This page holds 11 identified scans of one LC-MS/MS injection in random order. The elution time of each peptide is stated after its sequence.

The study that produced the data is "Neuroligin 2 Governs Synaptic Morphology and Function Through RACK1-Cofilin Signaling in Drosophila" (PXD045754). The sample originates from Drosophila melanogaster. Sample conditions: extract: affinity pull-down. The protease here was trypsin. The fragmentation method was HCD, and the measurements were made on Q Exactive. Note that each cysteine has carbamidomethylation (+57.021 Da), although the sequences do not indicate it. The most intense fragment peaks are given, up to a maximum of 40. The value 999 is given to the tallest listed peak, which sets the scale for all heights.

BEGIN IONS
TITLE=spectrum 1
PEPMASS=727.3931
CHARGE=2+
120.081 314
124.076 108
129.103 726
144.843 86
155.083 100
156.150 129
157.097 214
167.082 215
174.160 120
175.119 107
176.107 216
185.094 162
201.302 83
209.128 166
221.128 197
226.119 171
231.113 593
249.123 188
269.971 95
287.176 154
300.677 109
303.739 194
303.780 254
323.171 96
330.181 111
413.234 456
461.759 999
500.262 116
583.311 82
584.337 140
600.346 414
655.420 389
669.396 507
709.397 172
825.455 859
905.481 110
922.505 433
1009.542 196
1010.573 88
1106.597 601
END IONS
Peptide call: FTVPSPPGAPQVTR
Confidence in the match: very strong, 99%
Other contenders: nothing close
Peak annotations:
m/z 120.081: imm F
m/z 155.083: int(PG)
m/z 157.097: int(PS-CO)
m/z 167.082: int(PS-H2O)
m/z 175.119: y(1)+
m/z 185.094: int(PS)
m/z 221.128: a(2)+
m/z 226.119: int(PQ)
m/z 231.113: b(2)-H2O+
m/z 249.123: b(2)+
m/z 323.171: int(PPGA)
m/z 330.181: b(3)-H2O+
m/z 413.234: y(8)++
m/z 461.759: y(9)++
m/z 600.346: y(5)+
m/z 825.455: y(8)+
m/z 905.481: y(9)-NH3+
m/z 922.505: y(9)+
m/z 1009.542: y(10)+
m/z 1106.597: y(11)+
RT: 44.0 min

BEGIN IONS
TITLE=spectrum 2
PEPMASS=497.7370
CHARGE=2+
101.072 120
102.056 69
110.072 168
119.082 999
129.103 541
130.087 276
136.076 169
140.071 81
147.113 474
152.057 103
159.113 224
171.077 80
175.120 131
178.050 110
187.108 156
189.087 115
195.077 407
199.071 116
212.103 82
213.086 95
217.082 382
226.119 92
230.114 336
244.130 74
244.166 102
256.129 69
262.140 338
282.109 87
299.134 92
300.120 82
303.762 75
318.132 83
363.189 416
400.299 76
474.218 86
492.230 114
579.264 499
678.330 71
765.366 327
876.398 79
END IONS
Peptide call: TQSVSETDK
Confidence in the match: very strong, 99%
Other contenders: nothing close
Peak annotations:
m/z 101.072: imm Q
m/z 102.056: imm E
m/z 129.103: y(1)-H2O+
m/z 130.087: y(1)-NH3+
m/z 147.113: y(1)+
m/z 159.113: int(SV-CO)
m/z 187.108: int(SV)
m/z 189.087: int(SE-CO)
m/z 199.071: int(SE-H2O)
m/z 212.103: b(2)-H2O+
m/z 213.086: b(2)-NH3+
m/z 217.082: int(SE)
m/z 230.114: b(2)+
m/z 244.130: y(2)-H2O+
m/z 262.140: y(2)+
m/z 299.134: b(3)-H2O+
m/z 300.120: b(3)-NH3+
m/z 318.132: int(SET)
m/z 363.189: y(3)+
m/z 474.218: y(4)-H2O+
m/z 492.230: y(4)+
m/z 579.264: y(5)+
m/z 678.330: y(6)+
m/z 765.366: y(7)+
m/z 876.398: y(8)-NH3+
RT: 9.7 min

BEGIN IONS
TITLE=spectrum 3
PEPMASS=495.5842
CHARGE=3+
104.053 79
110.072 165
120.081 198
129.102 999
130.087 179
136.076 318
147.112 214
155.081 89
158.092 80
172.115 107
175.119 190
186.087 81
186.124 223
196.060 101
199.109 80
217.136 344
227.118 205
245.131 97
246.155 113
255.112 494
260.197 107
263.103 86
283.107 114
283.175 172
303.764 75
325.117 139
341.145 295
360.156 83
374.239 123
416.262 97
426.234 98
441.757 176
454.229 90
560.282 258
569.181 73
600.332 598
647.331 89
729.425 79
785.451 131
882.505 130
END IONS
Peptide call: NPFDEPGKPENLK
Confidence in the match: very strong, 99%
Other contenders: nothing close
Peak annotations:
m/z 120.081: imm F
m/z 129.102: y(1)-H2O+
m/z 130.087: y(1)-NH3+
m/z 147.112: y(1)+
m/z 260.197: y(2)+
m/z 283.175: int(PGK)
m/z 341.145: int(PEN)
m/z 360.156: int(PFD)
m/z 374.239: y(3)+
m/z 441.757: y(8)++
m/z 454.229: int(PENL)
m/z 600.332: y(5)+
m/z 785.451: y(7)+
m/z 882.505: y(8)+
RT: 34.7 min

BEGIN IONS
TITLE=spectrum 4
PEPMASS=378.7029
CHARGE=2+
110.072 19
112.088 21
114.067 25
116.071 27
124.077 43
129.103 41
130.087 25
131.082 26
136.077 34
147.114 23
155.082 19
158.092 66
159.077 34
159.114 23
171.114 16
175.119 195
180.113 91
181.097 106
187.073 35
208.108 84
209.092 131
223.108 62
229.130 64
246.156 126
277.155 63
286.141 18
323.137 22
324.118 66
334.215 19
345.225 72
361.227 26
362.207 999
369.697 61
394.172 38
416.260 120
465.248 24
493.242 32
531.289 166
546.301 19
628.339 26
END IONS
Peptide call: QPDAVAR
Confidence in the match: very strong, 99%
Other contenders: nothing close
Peak annotations:
m/z 112.088: imm R-NH3
m/z 158.092: y(1)-NH3+
m/z 159.077: int(DA-CO)
m/z 171.114: int(AV)
m/z 175.119: y(1)+
m/z 187.073: int(DA)
m/z 208.108: b(2)-H2O+
m/z 209.092: b(2)-NH3+
m/z 229.130: y(2)-NH3+
m/z 246.156: y(2)+
m/z 286.141: int(DAV)
m/z 323.137: b(3)-H2O+
m/z 324.118: b(3)-NH3+
m/z 345.225: y(3)+
m/z 369.697: p-H2O++
m/z 394.172: b(4)-H2O+
m/z 416.260: y(4)+
m/z 493.242: b(5)-H2O+
m/z 531.289: y(5)+
m/z 628.339: y(6)+
RT: 10.9 min

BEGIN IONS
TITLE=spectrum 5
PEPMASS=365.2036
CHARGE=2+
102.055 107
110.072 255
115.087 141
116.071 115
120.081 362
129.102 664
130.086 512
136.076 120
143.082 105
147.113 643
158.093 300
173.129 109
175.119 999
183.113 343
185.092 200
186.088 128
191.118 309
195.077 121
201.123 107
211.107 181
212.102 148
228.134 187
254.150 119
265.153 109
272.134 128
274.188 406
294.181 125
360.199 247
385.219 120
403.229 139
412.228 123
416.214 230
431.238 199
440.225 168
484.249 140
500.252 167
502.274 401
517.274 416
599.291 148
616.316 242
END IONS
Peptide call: LNAAANR
Confidence in the match: very strong, 98%
Other contenders: nothing close
Peak annotations:
m/z 158.093: y(1)-NH3+
m/z 175.119: y(1)+
m/z 211.107: b(2)-NH3+
m/z 228.134: b(2)+
m/z 272.134: y(2)-NH3+
m/z 360.199: y(3)+
m/z 431.238: y(4)+
m/z 502.274: y(5)+
m/z 599.291: y(6)-NH3+
m/z 616.316: y(6)+
RT: 10.1 min

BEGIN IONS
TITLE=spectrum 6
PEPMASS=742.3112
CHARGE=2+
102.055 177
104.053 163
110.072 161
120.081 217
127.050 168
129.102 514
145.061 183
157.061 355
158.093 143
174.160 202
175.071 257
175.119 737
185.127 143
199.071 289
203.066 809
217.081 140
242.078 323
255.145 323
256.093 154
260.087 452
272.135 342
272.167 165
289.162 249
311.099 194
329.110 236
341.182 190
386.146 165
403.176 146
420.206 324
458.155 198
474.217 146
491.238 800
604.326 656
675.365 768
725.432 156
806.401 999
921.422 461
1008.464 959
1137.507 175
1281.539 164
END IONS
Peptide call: SDGSESDMALAMNR
Confidence in the match: very strong, 99%
Other contenders: nothing close
Peak annotations:
m/z 102.055: imm E
m/z 104.053: imm M
m/z 127.050: int(GS-H2O)
m/z 145.061: int(GS)
m/z 158.093: y(1)-NH3+
m/z 175.071: a(2)+
m/z 175.119: y(1)+
m/z 185.127: int(AL)
m/z 199.071: int(SE-H2O)
m/z 203.066: b(2)+
m/z 217.081: int(SE)
m/z 242.078: b(3)-H2O+
m/z 260.087: b(3)+
m/z 272.135: y(2)-NH3+
m/z 289.162: y(2)+
m/z 329.110: b(4)-H2O+
m/z 403.176: y(3)-NH3+
m/z 420.206: y(3)+
m/z 458.155: b(5)-H2O+
m/z 474.217: y(4)-NH3+
m/z 491.238: y(4)+
m/z 604.326: y(5)+
m/z 675.365: y(6)+
m/z 806.401: y(7)+
m/z 921.422: y(8)+
m/z 1008.464: y(9)+
m/z 1137.507: y(10)+
m/z 1281.539: y(12)+
RT: 36.7 min

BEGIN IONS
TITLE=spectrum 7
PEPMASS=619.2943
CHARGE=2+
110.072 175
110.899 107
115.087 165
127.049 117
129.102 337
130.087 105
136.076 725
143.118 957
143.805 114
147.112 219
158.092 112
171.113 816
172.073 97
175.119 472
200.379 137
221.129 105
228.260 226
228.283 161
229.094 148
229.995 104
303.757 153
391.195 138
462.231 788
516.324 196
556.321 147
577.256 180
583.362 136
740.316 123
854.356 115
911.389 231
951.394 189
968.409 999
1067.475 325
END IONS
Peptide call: VAVGGNYDASER
Confidence in the match: very strong, 99%
Other contenders: nothing close
Peak annotations:
m/z 136.076: imm Y
m/z 143.118: a(2)+
m/z 158.092: y(1)-NH3+
m/z 171.113: b(2)+
m/z 172.073: int(GN)
m/z 175.119: y(1)+
m/z 229.094: int(GGN)
m/z 391.195: y(3)+
m/z 462.231: y(4)+
m/z 577.256: y(5)+
m/z 740.316: y(6)+
m/z 854.356: y(7)+
m/z 911.389: y(8)+
m/z 951.394: y(9)-NH3+
m/z 968.409: y(9)+
m/z 1067.475: y(10)+
RT: 23.6 min

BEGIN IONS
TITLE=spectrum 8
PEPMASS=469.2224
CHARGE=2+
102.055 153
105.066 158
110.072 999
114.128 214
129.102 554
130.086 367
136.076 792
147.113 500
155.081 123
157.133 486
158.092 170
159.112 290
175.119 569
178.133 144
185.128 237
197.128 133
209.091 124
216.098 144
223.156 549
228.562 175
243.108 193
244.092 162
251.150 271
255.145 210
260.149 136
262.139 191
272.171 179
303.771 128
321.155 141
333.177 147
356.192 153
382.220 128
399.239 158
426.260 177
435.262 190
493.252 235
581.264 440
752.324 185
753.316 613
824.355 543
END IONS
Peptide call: IAGDENYR
Confidence in the match: strong, 95%
Other contenders: nothing close
Peak annotations:
m/z 102.055: imm E
m/z 136.076: imm Y
m/z 157.133: a(2)+
m/z 158.092: y(1)-NH3+
m/z 175.119: y(1)+
m/z 185.128: b(2)+
m/z 244.092: int(AGD)
m/z 321.155: y(2)-NH3+
m/z 581.264: y(4)+
m/z 753.316: y(6)+
m/z 824.355: y(7)+
RT: 17.4 min

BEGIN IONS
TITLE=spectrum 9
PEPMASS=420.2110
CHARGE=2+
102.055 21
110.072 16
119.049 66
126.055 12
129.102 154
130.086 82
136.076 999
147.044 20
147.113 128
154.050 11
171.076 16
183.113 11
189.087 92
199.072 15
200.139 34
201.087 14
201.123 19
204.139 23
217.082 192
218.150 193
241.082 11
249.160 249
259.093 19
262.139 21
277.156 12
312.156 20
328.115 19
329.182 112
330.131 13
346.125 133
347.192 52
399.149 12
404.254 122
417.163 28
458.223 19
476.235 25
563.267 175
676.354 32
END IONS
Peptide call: YISEEAK
Confidence in the match: very strong, 99%
Other contenders: nothing close
Peak annotations:
m/z 102.055: imm E
m/z 129.102: y(1)-H2O+
m/z 130.086: y(1)-NH3+
m/z 136.076: imm Y
m/z 147.113: y(1)+
m/z 189.087: int(SE-CO)
m/z 199.072: int(SE-H2O)
m/z 200.139: y(2)-H2O+
m/z 201.087: int(EA)
m/z 201.123: y(2)-NH3+
m/z 217.082: int(SE)
m/z 218.150: y(2)+
m/z 241.082: int(EE-H2O)
m/z 249.160: a(2)+
m/z 259.093: int(EE)
m/z 277.156: b(2)+
m/z 328.115: int(SEE-H2O)
m/z 329.182: y(3)-H2O+
m/z 330.131: int(EEA)
m/z 346.125: int(SEE)
m/z 347.192: y(3)+
m/z 417.163: int(SEEA)
m/z 458.223: y(4)-H2O+
m/z 476.235: y(4)+
m/z 563.267: y(5)+
m/z 676.354: y(6)+
RT: 15.3 min

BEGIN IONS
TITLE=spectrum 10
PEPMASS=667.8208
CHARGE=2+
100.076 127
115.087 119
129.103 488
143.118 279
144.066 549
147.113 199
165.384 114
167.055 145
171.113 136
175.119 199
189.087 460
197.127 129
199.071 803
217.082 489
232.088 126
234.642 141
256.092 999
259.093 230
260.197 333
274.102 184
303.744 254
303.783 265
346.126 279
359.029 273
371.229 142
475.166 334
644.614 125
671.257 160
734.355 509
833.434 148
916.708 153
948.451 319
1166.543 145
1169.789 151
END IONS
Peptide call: DTGLDVSEEEIK
Confidence in the match: very strong, 99%
Other contenders: nothing close
Peak annotations:
m/z 129.103: y(1)-H2O+
m/z 143.118: int(GL-CO)
m/z 147.113: y(1)+
m/z 171.113: int(GL)
m/z 189.087: a(2)+
m/z 199.071: b(2)-H2O+
m/z 217.082: b(2)+
m/z 256.092: b(3)-H2O+
m/z 259.093: int(EE)
m/z 260.197: y(2)+
m/z 274.102: b(3)+
m/z 346.126: int(SEE)
m/z 371.229: y(3)-H2O+
m/z 475.166: int(SEEE)
m/z 734.355: y(6)+
m/z 833.434: y(7)+
m/z 948.451: y(8)+
RT: 37.3 min

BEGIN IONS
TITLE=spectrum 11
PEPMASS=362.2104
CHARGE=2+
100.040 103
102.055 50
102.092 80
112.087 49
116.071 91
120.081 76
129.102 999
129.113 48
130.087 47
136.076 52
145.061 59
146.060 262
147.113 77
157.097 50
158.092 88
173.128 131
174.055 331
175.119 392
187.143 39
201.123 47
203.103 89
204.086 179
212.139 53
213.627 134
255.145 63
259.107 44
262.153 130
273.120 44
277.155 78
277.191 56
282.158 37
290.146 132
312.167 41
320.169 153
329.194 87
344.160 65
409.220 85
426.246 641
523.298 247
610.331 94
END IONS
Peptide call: ISPPGPR
Confidence in the match: very strong, 98%
Other contenders: nothing close
Peak annotations:
m/z 112.087: imm R-NH3
m/z 129.113: imm R
m/z 158.092: y(1)-NH3+
m/z 173.128: a(2)+
m/z 175.119: y(1)+
m/z 201.123: b(2)+
m/z 213.627: y(4)++
m/z 255.145: y(2)-NH3+
m/z 262.153: y(5)++
m/z 312.167: y(3)-NH3+
m/z 329.194: y(3)+
m/z 409.220: y(4)-NH3+
m/z 426.246: y(4)+
m/z 523.298: y(5)+
m/z 610.331: y(6)+
RT: 19.6 min